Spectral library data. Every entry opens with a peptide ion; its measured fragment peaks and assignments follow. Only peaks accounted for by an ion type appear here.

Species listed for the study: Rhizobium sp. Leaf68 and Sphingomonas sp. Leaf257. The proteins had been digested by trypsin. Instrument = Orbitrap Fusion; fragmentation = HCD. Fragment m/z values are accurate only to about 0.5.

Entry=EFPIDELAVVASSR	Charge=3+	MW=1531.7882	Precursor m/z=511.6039
120.09/78 <immonium F>
175.14/70 <y1>
249.11/34 <a2>
349.15/35 <y3>
420.29/100 <y4>
519.33/99 <y5>
618.39/45 <y6>
689.43/31 <y7>
Confidence in the match: 99%

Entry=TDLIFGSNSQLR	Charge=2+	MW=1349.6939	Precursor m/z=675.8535
120.09/4 <immonium F>
175.12/7 <y1>
189.08/4 <a2>
199.17/10 <b2-18>
217.06/24 <b2>
288.09/3 <y2>
302.28/5 <a3>
312.17/3 <b3-18>
330.18/73 <b3>
415.32/8 <a4>
416.28/4 <y3>
443.24/9 <b4>
454.84/8 <y8^2>
503.28/5 <y4>
590.27/2 <b5>
617.33/6 <y5>
704.35/11 <y6>
705.40/4 <y6 13C>
743.44/3 <y7-18>
744.35/4 <y7-17>
761.45/66 <y7>
762.43/14 <y7 13C>
890.51/4 <y8-18>
891.50/6 <y8-17>
908.49/100 <y8>
909.48/24 <y8 13C>
1021.54/14 <y9>
1022.38/5 <y9 13C>
Confidence in the match: 99%

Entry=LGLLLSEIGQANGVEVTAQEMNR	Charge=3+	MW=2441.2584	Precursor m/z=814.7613
171.05/8 <b2>
175.13/14 <y1>
199.09/7 <b4^2>
272.15/7 <y2-17>
284.22/42 <b3>
289.16/17 <y2>
369.26/36 <a4>
397.25/41 <b4>
420.21/35 <y3>
425.20/11 <y7^2>
482.37/32 <a5>
510.37/23 <b5>
549.28/38 <y4>
550.31/10 <y4 13C>
597.32/8 <b6>
634.06/30 <b13^2>
677.35/72 <y5>
678.36/20 <y5 13C>
708.51/10 <b7-18>
726.45/18 <b7>
727.39/9 <b7 13C>
739.03/8 <b15-18^2>
748.37/69 <y6>
749.29/27 <y6 13C>
839.56/21 <b8>
849.41/100 <y7>
850.37/28 <y7 13C>
948.51/36 <y8>
949.53/13 <y8 13C>
1024.62/11 <b10>
1077.52/50 <y9>
1078.55/19 <y9 13C>
Confidence in the match: 99%